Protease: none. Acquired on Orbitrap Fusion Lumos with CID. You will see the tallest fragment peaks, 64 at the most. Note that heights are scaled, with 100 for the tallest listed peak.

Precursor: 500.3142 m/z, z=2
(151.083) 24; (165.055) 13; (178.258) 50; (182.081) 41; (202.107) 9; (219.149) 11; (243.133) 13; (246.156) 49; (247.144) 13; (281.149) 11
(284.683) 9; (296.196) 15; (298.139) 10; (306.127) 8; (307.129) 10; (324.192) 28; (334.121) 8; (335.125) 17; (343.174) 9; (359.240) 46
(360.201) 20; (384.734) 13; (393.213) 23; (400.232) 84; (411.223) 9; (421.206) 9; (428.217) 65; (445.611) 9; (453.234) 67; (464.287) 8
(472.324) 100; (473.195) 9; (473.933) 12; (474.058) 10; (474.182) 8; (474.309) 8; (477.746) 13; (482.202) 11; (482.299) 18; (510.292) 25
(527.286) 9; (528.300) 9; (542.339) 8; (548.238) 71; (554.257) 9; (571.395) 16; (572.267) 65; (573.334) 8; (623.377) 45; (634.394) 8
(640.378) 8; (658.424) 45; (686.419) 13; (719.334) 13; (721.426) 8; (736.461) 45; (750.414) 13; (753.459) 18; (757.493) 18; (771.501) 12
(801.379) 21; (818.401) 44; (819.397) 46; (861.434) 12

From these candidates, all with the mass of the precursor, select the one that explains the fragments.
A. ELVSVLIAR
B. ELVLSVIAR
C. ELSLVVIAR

Option A. Series b and y, matched ions: 8 for A, 5 for B and 4 for C.

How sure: very strong
Explained peaks:
y2 246.16
y3 359.24
y4 472.32
y5 571.40
y6 658.42
y7 757.49
b2 243.13
b5 528.30
b3-H2O 324.19
b4-H2O 411.22
b5-H2O 510.29
b6-H2O 623.38
b7-H2O 736.46